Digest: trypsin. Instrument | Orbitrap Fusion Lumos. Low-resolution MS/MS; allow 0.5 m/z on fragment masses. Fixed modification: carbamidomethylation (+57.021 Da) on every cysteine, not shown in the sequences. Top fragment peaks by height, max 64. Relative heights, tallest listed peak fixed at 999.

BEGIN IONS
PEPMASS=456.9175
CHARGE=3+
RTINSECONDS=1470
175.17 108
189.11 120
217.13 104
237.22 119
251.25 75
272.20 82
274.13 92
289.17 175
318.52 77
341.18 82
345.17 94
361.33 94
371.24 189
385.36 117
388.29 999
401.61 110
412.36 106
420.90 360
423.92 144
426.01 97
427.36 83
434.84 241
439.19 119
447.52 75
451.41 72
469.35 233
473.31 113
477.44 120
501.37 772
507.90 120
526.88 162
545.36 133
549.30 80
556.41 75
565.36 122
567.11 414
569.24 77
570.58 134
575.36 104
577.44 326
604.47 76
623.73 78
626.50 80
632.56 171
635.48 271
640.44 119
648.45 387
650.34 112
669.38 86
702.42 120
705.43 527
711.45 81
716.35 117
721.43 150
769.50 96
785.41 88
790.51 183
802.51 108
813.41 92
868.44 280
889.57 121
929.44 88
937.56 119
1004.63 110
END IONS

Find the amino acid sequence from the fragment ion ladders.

Precursor (3+) at m/z 456.9175: neutral mass 1367.731 Da.

The y series goes from the C-terminus, and its starting value is water plus a proton (19.018):
y1 175.17: +156.15 = R
y2 289.17: +114.00 = N
y3 388.29: +99.12 = V
y4 501.37: +113.08 = L/I
y5 648.45: +147.08 = F
y6 705.43: +56.98 = G
y7 802.51: +97.08 = P
y8 889.57: +87.06 = S
y9 1004.63: +115.06 = D
Remainder from the last y ion to MH+: 364.11 = an unresolved gap

Reading the b ions from the N-terminus, with a proton (1.007) as the start:
b2 237.22: +236.21 = possibly H + V
b(n) 721.43: +484.21 = an unresolved gap
b(n) 868.44: +147.01 = F

Joining the ladders at b 237.22 and y 1004.63: 127.90 = K/Q

Sequence with mass gaps: [236.21 Da](K/Q)DSPGFLVNR. Mass does not tell L from I, so L stands for either.

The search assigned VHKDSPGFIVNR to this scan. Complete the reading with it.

VH weighs 236.127, for the gap of 236.21.
The whole peptide comes to 1367.731 Da, against 1367.731 measured.

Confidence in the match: 0.99
What each peak is:
175.17	y1
289.17	y2
388.29	y3
501.37	y4
251.25	y4^2
648.45	y5
705.43	y6
802.51	y7
889.57	y8
1004.63	y9
567.11	y10^2
635.48	y11^2
237.22	b2
721.43	b7
361.33	b7^2
868.44	b8
434.84	b8^2
272.20	y2-17
371.24	y3-17
626.50	y11-18^2
549.30	b5-18